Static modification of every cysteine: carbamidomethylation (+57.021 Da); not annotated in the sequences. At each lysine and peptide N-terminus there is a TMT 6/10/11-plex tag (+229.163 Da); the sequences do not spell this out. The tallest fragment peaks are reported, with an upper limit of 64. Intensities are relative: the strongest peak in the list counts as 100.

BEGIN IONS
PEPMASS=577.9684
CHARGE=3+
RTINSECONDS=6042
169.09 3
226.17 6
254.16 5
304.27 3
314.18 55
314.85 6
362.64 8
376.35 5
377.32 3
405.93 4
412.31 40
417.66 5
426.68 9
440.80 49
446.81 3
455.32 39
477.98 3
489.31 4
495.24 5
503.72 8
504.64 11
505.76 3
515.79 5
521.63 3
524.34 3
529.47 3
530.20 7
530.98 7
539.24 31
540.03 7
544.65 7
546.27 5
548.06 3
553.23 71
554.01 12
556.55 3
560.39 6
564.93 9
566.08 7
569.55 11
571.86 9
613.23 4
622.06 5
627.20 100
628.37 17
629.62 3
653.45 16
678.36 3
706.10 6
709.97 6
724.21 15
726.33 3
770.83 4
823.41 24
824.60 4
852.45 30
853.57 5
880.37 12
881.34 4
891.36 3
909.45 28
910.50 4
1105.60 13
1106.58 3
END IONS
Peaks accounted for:
304.27	y2+
314.18	y5++
362.64	b4++
412.31	y7++
426.68	b5++
440.80	y8++
455.32	b6++
503.72	b7++
504.64	y9++
524.34	b2+
530.20	y4+
553.23	b8++
571.86	parent-H2O+++
627.20	y5+
628.37	y5+ iso1
653.45	b3+
678.36	y12++
726.33	y6+
823.41	y7+
824.60	y7+ iso1
852.45	b5+
853.57	b5+ iso1
880.37	y8+
881.34	y8+ iso1
909.45	b6+
910.50	b6+ iso1
1105.60	b8+
1106.58	b8+ iso1
Best hit: FFEAQGPVPPEER [0.99]
PTMs: only the fixed ones
Chemical formula: C77[13C]4H119N18[15N]O23
Calculated monoisotopic mass: 1730.8831 Da
Mass error: +0.2 ppm
Bond coverage: 10 of 12
Source protein: Bifunctional protein FolD 2 (PAPYR_3253, A0ABQ8USU7)
Organism: Paratrimastix pyriformis
Precursor neutral mass: 1730.883 Da

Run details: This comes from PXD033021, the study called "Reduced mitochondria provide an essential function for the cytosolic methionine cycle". The sample is from Paratrimastix pyriformis. Sample details: material: cells; tmt channels: differential centrifugation subcellular fractions (LOPIT). Proteins were subjected to digestion with trypsin. Precursors were fragmented using CID; instrument: Orbitrap Fusion. Expect fragment mass errors of up to 0.5 m/z.